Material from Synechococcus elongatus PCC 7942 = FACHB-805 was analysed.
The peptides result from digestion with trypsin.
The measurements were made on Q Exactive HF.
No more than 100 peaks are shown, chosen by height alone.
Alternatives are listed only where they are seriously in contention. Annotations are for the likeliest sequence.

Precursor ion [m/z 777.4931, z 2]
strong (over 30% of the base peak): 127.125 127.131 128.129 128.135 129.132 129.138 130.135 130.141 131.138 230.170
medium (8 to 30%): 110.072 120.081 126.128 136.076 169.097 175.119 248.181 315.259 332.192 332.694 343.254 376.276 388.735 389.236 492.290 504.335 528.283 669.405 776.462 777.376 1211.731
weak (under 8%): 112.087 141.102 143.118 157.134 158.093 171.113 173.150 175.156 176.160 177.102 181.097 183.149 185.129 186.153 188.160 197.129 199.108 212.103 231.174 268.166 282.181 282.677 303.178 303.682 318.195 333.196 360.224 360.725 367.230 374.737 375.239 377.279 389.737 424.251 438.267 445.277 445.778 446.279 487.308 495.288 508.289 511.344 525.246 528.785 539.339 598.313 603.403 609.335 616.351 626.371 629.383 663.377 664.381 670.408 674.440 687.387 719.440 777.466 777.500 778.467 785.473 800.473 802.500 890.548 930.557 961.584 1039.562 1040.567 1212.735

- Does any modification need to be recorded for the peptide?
  Yes, the peptide carries a TMT 6/10/11-plex tag on the N-terminus and a TMT 6/10/11-plex tag on K10.

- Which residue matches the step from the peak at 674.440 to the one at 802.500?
  The residue mass of glutamine (Q) is 128.059, which matches the gap of 128.060.

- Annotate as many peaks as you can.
  376.276 = y1 +K(tmt), 504.335 = y2 +Q, 603.403 = y3 +V, 674.440 = y4 +A, 802.500 = y5 +Q, 930.557 = y6 +Q, 1211.731 = y9 +PAI, 343.254 = b1 +(tmt)-I, 511.344 = b3 +PA, 487.308 = y2-NH3, 785.473 = y5-NH3, 315.259 = a1, 282.181 = internal PAI, 609.335 = internal PAIQQA, 230.170 = intact tag, 126.128 = reporter ion, 127.125 = reporter ion, 127.131 = reporter ion, 128.129 = reporter ion, 128.135 = reporter ion, 129.132 = reporter ion, 129.138 = reporter ion, 130.135 = reporter ion, 130.141 = reporter ion, 131.138 = reporter ion, 231.174 = intact tag iso1, 377.279 = y1 iso1, 1212.735 = y9 iso1

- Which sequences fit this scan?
  (tmt)-IPAIQQAVQK(tmt) (0.99)

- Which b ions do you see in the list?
  b1 and b3.